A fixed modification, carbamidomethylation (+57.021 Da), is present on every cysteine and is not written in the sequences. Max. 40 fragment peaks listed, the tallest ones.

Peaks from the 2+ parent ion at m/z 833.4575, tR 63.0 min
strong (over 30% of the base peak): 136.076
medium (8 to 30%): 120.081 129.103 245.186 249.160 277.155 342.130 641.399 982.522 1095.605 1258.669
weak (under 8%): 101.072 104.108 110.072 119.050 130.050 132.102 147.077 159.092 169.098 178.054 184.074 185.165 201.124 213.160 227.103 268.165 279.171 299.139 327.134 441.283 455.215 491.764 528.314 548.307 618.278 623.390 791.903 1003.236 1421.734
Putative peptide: KGLAASLPEDLYYLI
Confidence: high
Elemental formula: C79H124N16O23; Explained intensity: 74%; Cleavages seen: 8 of 14; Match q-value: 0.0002; From protein: Small ribosomal subunit protein uS15 (BOX15_Mlig026977g1, A0A267FJ56); Taxon: Macrostomum lignano; Neutral mass: 1664.900 Da; Residues whose order the peaks leave open: K1-A5, P8-D10
Marked peaks: 136.08 is immonium Y, 1095.61 is b11, 641.40 is b7, 982.52 is b10, 342.13 is internal PED, 1258.67 is b12, 249.16 is internal LY-CO, 245.19 is y2, 277.16 is internal LY, 491.76 is b10^2, 548.31 is b11^2, 455.22 is internal LPED, 299.14 is internal YY-CO, 441.28 is b5, 327.13 is internal YY, 132.10 is y1, 169.10 is b2-NH3, 1421.73 is b13, 201.12 is internal SL, 618.28 is internal PEDLY, 623.39 is b7-H2O, 227.10 is internal PE, 528.31 is b6

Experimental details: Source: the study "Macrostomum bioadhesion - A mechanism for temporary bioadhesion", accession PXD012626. Source organism: Macrostomum lignano. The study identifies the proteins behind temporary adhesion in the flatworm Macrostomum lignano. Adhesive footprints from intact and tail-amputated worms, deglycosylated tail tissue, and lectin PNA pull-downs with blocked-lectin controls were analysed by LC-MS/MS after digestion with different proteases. Experimental condition: strain: DV1; material: tail tissue; extract: deglycosylated. Enzyme used for proteolysis: Lys-N. MS/MS on Q Exactive, fragmentation by HCD.